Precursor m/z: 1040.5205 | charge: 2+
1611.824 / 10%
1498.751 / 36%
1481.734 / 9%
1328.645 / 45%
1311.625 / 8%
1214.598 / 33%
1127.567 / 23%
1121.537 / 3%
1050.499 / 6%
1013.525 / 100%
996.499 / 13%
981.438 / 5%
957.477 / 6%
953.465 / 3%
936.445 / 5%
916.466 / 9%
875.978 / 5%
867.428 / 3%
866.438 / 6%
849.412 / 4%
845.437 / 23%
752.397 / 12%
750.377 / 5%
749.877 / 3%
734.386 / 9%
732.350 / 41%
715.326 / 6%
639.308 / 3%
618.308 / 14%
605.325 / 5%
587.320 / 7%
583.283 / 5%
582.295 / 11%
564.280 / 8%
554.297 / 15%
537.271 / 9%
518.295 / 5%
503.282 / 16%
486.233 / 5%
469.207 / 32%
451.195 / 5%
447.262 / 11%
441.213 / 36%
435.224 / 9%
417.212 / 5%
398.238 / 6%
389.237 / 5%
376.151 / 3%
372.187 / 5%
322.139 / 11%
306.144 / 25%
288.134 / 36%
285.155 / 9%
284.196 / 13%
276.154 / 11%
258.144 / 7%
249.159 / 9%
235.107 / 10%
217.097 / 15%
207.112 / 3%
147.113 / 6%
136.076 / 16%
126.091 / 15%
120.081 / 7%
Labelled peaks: 147.113: y1, 276.154: y2, 389.237: y3, 503.282: y4, 618.308: y5, 732.350: y6, 845.437: y7, 916.466: y8, 1013.525: y9, 1127.567: y10, 564.280: y10^2, 1214.598: y11, 1328.645: y12, 1498.751: y13, 749.877: y13^2, 1611.824: y14, 235.107: b2, 306.144: b3, 469.207: b4, 582.295: b5, 752.397: b6, 866.438: b7, 953.465: b8, 258.144: y2-H2O, 715.326: y6-NH3, 996.499: y9-NH3, 1311.625: y12-NH3, 1481.734: y13-NH3, 217.097: b2-H2O, 288.134: b3-H2O, 451.195: b4-H2O, 734.386: b6-H2O, 849.412: b7-NH3, 936.445: b8-NH3, 1050.499: b9-NH3, 207.112: a2, 441.213: a4, 554.297: a5, 284.196: int(IK[Acetyl]), 285.155: int(K[Acetyl]N), 322.139: int(SAY), 372.187: int(K[Acetyl]NS), 398.238: int(IK[Acetyl]N), 435.224: int(SAYI), 447.262: int(YIK[Acetyl]), 486.233: int(K[Acetyl]NSN), 518.295: int(AYIK[Acetyl]), 120.081: imm(F), 126.091: imm(K(ac)-NH3), 136.076: imm(Y)
Possible peptides: {"FSAYIK[Acetyl]NSNPALNDNLEK": "99%"}
Elemental formula: C92H142N24O31; Monoisotopic mass: 2079.0273 Da; Explained intensity: 91%; Protein match: Chloride intracellular channel protein 1 (CLIC1, O00299); Organism: Homo sapiens; Observed mass: 2079.026 Da

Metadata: Species of origin: Homo sapiens. Peptides were produced with trypsin as the protease. Frag. method: HCD.